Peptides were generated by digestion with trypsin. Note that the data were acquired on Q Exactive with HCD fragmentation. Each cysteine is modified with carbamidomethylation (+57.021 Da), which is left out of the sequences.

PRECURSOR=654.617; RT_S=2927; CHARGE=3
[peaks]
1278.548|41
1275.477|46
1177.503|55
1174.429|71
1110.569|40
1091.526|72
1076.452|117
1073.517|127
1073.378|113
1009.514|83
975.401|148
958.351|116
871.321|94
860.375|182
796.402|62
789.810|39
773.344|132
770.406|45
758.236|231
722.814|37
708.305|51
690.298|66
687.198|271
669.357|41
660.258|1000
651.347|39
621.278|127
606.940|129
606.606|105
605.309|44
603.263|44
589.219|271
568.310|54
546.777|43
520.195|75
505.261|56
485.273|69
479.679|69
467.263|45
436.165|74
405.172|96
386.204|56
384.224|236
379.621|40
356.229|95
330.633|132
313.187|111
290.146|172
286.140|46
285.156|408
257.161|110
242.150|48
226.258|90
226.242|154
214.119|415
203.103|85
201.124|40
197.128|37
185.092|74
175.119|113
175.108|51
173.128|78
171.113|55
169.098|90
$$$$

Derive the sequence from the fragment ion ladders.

The precursor appears at m/z 654.617 with charge 3+; its neutral mass is 1960.829 Da.

From the C-terminus, the y series, with water plus one proton (19.018) as its origin:
y1 175.119: +156.101 = R
y2 290.146: +115.027 = D
y3 405.172: +115.026 = D
y4 520.195: +115.023 = D
y5 687.198: +167.003 = S(+79.97)
y6 758.236: +71.038 = A
y7 871.321: +113.085 = L/I
y8 958.351: +87.030 = S
y9 1073.378: +115.027 = D
y10 1174.429: +101.051 = T
y11 1275.477: +101.048 = T
Whole peptide (MH+) minus the last y ion: 686.36 = an open gap

From a start of one proton (1.007), the b ions read from the N-terminal end:
b 214.119: +213.112 = a gap, perhaps G + R, or N + V
b 285.156: +71.037 = A
b 384.224: +99.068 = V
b 485.273: +101.049 = T
b 1091.526: +606.253 = an open gap

Joining the ladders at b 485.273 and y 1275.477: 202.09 = a gap, perhaps A + M, or T + T

Reading, N- to C-terminus: (213.112 Da)AVT(202.09 Da)TTDSLAS[Phospho]DDDR (unresolved stretches are given as masses). Any L could be I.

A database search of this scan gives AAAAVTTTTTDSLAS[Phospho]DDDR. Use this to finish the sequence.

213.112 = AAA (calculated 213.111)
202.09 = TT (calculated 202.095)
Its calculated mass is 1960.826 Da, and the precursor gives 1960.829.

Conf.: 0.99
Annotated peaks: 660.258 y6-H3PO4 | 214.119 b3 | 285.156 b4 | 589.219 y5-H3PO4 | 687.198 y5 | 384.224 b5 | 758.236 y6 | 860.375 y8-H3PO4 | 290.146 y2 | 975.401 y9-H3PO4 | 330.633 y6-H3PO4^2 | 773.344 y7-H3PO4 | 1073.517 b12-H2O | 1076.452 y10-H3PO4 | 958.351 y8 | 1073.378 y9 | 175.119 y1 | 313.187 internal AAAV | 257.161 a4 | 405.172 y3 | 356.229 a5 | 871.321 y7 | 203.103 internal TT | 173.128 internal VT-CO | 520.195 y4 | 185.092 internal TT-H2O | 436.165 y7^2 | 1091.526 b12 | 1174.429 y10 | 485.273 b6 | 479.679 y8^2 | 690.298 y13-H3PO4^2 | 171.113 internal AV | 1177.503 y11-H3PO4 | 568.310 b7-H2O | 175.108 internal TT-CO | 242.150 internal AAV | 1275.477 y11 | 770.406 b9-H2O | 467.263 b6-H2O | 669.357 b8-H2O | 1278.548 y12-H3PO4 | 201.124 internal VT | 379.621 y6^2 | 789.810 y14^2